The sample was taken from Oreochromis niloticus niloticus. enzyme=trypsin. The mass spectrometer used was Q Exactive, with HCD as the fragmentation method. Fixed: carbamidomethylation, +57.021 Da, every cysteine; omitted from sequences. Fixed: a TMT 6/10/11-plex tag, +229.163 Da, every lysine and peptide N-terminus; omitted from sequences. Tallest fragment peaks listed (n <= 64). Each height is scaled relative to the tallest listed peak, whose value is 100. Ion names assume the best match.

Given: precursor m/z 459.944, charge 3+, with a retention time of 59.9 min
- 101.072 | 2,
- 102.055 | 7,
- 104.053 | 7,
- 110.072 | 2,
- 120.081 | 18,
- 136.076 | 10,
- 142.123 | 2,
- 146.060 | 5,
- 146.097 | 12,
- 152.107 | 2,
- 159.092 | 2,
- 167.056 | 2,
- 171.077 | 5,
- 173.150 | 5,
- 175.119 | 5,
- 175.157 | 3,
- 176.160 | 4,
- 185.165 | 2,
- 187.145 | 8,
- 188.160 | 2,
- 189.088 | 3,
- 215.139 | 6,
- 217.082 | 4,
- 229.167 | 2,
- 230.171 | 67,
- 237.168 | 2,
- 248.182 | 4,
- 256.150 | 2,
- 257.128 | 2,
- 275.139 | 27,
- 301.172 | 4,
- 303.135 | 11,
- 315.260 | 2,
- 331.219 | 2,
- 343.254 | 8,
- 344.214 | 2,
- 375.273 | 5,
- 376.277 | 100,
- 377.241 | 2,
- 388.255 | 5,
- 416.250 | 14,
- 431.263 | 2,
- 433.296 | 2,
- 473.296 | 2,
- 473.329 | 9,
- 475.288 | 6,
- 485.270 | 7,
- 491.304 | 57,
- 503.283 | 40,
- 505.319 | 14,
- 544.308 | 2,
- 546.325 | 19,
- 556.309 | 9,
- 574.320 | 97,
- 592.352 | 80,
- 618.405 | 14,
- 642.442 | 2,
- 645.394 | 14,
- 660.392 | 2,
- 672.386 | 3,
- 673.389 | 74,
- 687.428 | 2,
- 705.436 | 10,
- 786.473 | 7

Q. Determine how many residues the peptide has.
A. Residues: 8.

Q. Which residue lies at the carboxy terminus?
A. K, lysine.

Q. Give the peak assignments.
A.
159.092: imm W
187.145: IT-CO internal
189.088: TD-CO internal
215.139: IT internal
217.082: TD internal
230.171: whole tag
344.214: y4-H2O++
376.277: y1
388.255: a1
416.250: b1
473.296: y2-H2O
475.288: a2
485.270: b2-H2O
491.304: y2
503.283: b2
546.325: a3
556.309: b3-H2O
574.320: b3
592.352: y3
645.394: a4
673.389: b4
687.428: y4-H2O
705.436: y4
786.473: b5

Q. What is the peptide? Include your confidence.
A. WSAVITDK
Chance of being right: 99%
Also possible: none in contention

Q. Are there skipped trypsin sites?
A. Missed sites: 0.